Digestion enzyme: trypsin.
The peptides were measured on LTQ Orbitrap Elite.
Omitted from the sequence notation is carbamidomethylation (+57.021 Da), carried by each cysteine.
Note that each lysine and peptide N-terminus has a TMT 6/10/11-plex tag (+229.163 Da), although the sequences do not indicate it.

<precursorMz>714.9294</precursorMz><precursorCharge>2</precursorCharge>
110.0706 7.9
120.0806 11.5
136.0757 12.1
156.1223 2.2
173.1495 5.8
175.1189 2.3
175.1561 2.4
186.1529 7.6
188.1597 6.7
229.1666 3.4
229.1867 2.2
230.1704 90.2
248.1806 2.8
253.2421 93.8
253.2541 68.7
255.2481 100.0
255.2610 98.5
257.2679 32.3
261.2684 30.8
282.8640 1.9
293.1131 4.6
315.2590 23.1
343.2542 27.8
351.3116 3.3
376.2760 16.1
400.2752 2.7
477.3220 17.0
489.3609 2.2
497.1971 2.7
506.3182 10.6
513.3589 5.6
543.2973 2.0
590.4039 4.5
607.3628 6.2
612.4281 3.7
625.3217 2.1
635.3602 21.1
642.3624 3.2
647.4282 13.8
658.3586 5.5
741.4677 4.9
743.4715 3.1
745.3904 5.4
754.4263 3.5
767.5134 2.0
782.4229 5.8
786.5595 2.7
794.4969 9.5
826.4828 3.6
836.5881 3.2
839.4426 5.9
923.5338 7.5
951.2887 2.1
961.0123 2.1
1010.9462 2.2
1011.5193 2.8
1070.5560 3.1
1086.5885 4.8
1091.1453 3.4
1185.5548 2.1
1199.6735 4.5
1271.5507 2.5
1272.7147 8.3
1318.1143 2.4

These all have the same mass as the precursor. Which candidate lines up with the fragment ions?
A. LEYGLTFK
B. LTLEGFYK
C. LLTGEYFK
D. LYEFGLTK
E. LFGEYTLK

D fits best.

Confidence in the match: very high
Labelled peaks: [(120.0806, "immonium F"), (136.0757, "immonium Y"), (230.1704, "tag ion"), (315.2590, "a1"), (343.2542, "b1"), (376.2760, "y1"), (477.3220, "y2"), (506.3182, "b2"), (590.4039, "y3"), (607.3628, "a3"), (635.3602, "b3"), (647.4282, "y4"), (782.4229, "b4"), (794.4969, "y5"), (839.4426, "b5"), (923.5338, "y6"), (1086.5885, "y7")]